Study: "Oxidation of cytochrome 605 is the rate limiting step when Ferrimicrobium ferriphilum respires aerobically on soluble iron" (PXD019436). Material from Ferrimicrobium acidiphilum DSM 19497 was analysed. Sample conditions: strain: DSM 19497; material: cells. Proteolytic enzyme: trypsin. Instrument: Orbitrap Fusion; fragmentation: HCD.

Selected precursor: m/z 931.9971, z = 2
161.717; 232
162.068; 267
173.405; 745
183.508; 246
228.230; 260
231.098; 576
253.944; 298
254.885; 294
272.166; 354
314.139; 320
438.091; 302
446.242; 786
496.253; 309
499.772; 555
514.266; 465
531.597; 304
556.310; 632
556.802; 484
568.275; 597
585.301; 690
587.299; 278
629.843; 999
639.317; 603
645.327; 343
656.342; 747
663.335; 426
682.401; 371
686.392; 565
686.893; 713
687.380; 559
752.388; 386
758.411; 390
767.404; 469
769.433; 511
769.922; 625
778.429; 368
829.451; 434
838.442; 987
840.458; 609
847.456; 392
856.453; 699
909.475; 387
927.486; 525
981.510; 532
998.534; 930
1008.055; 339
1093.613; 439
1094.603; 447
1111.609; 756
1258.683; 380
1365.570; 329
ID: SALQNAASIAALFLTTEAA (high, 90%)
Elemental formula: C82H135N21O28; Monoisotopic mass: 1861.9785 Da; Matched intensity: 44%; Bonds covered: 8 of 18; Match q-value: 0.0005; Protein's organism: Ferrimicrobium acidiphilum; Observed mass: 1861.980 Da
Peaks accounted for: 838.442 (b9-H2O), 998.534 (b11), 1111.609 (b12), 656.342 (b7), 856.453 (b9), 585.301 (b6), 639.317 (b7-NH3), 568.275 (b6-NH3), 231.098 (TE internal), 981.510 (b11-NH3), 927.486 (b10), 514.266 (b5), 1094.603 (b12-NH3), 1093.613 (b12-H2O), 847.456 (y8-H2O), 909.475 (b10-H2O), 752.388 (y7), 1258.683 (b13), 496.253 (b5-H2O), 587.299 (y6-H2O)